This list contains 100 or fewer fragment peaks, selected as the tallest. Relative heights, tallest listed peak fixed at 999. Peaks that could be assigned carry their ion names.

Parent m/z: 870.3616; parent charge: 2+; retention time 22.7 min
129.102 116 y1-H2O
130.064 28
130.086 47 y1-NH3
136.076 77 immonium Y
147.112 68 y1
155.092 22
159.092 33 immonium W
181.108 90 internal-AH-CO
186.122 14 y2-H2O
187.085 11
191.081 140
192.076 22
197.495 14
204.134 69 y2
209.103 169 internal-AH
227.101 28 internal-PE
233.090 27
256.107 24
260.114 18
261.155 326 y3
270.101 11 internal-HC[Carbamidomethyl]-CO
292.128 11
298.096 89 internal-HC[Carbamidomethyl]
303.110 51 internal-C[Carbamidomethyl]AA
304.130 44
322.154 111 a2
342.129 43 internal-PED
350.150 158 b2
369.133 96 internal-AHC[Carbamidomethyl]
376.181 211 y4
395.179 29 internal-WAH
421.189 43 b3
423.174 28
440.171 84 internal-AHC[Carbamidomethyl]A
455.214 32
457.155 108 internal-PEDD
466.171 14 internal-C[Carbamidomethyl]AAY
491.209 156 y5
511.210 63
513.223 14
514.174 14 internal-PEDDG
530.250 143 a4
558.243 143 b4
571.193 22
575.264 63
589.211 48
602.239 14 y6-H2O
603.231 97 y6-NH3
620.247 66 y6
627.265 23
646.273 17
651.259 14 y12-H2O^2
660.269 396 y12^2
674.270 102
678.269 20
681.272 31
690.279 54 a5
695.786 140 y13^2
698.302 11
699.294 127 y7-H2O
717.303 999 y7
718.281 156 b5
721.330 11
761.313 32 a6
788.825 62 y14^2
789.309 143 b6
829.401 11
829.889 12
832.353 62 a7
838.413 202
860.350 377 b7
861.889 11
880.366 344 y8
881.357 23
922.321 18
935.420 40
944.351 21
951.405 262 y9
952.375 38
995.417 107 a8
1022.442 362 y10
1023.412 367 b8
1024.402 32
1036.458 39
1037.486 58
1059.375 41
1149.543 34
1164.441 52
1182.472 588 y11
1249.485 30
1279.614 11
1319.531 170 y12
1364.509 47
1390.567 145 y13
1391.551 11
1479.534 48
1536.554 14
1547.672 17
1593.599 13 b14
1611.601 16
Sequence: YWAHC[Carbamidomethyl]AAYPEDDGGK - 0.99
Mods: carbamidomethylation on C5
Formula: C77H102N20O25S
Calculated monoisotopic mass: 1738.7046 Da
Share of listed intensity explained: 82%
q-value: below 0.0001
Protein match: Epoxide hydrolase N-terminal domain-containing protein (SMACR_06535, A0A8S8ZZL2)
Position in protein: 375-389
Species: Sordaria macrospora
Observed mass: 1738.709 Da
Order taken from the database: none

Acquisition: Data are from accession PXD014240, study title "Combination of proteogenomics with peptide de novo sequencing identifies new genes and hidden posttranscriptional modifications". Organism(s): Sordaria macrospora. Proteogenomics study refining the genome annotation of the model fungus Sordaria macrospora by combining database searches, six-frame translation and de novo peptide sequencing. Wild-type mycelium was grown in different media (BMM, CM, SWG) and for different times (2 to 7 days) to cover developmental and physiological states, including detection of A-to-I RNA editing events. Conditions of this sample: strain: R19027 (wild type); genotype: wild type; genome: PRJNA391581; material: mycelium; time: 7 days; medium: BMM liquid medium; method: trypsin digestion, pH 8. The digest was prepared with trypsin.